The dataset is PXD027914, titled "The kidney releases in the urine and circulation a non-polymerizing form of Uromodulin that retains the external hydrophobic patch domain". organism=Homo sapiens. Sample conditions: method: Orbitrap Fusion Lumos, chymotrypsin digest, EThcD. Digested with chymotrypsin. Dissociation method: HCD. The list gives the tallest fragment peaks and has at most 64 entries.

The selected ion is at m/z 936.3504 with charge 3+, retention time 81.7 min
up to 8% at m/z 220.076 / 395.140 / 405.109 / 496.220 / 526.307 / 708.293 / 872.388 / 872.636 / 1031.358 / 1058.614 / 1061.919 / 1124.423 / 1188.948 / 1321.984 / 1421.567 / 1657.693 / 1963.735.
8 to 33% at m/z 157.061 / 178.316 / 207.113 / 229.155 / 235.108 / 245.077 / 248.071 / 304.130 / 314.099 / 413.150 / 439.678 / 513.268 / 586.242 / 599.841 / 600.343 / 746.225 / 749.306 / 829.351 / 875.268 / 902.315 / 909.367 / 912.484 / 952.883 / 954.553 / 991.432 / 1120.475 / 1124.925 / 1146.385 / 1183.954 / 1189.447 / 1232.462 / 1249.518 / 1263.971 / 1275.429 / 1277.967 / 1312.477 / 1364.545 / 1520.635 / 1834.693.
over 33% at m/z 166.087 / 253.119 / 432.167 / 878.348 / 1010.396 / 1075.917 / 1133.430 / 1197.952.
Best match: RC[Carbamidomethyl]DPGYELEEDGVHC[Carbamidomethyl]SDMDEC[Carbamidomethyl]SF
Estimated confidence: 0.99
Modified residues: carbamidomethylation on C2, carbamidomethylation on C15 and carbamidomethylation on C21
Molecular formula: C112H163N31O46S4
Theoretical neutral mass: 2806.0251 Da
Explained intensity: 76%
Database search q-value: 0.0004
Protein's organism: Homo sapiens
Peptide ends: one end was not made by the enzyme
Order taken from the database: R1-D3, P4-G5
Fragment matches: 166.087 is y1, 253.119 is y2, 413.150 is y3, 432.167 is b3, 586.242 is b5, 749.306 is b6, 878.348 is b7, 439.678 is b7++, 991.432 is b8, 496.220 is b8++, 1120.475 is b9, 1249.518 is b10, 1364.545 is b11, 1421.567 is b12, 1520.635 is b13, 1657.693 is b14, 829.351 is b14++, 909.367 is b15++, 952.883 is b16++, 1010.396 is b17++, 1075.917 is b18++, 1133.430 is b19++, 1197.952 is b20++, 1277.967 is b21++, 235.108 is y2-H2O, 395.140 is y3-H2O, 1124.423 is b19-H2O++, 1124.925 is b19-NH3++, 1188.948 is b20-H2O++, 1189.447 is b20-NH3++, 1312.477 is b22-H2O++, 220.076 is internal C[Carbamidomethyl]S-CO, 245.077 is internal ED, 248.071 is internal C[Carbamidomethyl]S, 405.109 is internal DEC[Carbamidomethyl]